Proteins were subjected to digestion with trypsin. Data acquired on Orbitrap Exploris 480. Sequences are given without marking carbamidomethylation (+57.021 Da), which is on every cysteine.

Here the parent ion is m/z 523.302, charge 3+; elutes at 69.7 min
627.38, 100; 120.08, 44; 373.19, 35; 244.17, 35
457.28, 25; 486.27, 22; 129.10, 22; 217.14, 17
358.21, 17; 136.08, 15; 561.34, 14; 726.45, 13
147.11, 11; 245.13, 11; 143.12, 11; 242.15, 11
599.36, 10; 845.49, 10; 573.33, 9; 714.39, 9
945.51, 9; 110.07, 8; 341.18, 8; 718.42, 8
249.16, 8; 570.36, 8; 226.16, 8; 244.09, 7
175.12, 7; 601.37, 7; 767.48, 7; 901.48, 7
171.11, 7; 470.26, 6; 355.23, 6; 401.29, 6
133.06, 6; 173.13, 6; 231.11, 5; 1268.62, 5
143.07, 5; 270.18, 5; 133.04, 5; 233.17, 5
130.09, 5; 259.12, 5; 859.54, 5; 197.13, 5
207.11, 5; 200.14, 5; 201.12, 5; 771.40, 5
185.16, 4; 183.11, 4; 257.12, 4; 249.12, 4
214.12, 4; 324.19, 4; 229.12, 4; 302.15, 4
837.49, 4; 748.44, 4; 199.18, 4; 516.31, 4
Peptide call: MLQLLDQVGIVNPK
Estimated probability: 99%
Theoretical neutral mass: 1566.8803 Da
Matched intensity: 62%
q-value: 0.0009
Precursor neutral mass: 1566.884 Da
Order not shown by the fragments: M1-L2
Labelled peaks: y1-H2O = 129.10; y1-NH3 = 130.09; internal GI-CO = 143.12; y1 = 147.11; internal GI = 171.11; internal LD-CO = 201.12; internal VN = 214.12; a2 = 217.14; y2-H2O = 226.16; internal LD = 229.12; internal LQ = 242.15; internal DQ = 244.09; y2 = 244.17; b2 = 245.13; internal VGI = 270.18; y3-NH3 = 341.18; internal LQL = 355.23; y3 = 358.21; b3 = 373.19; y4 = 457.28; internal QLLD = 470.26; b4 = 486.27; y5 = 570.36; b5 = 599.36; y6 = 627.38; b6 = 714.39; y7 = 726.45; y8-NH3 = 837.49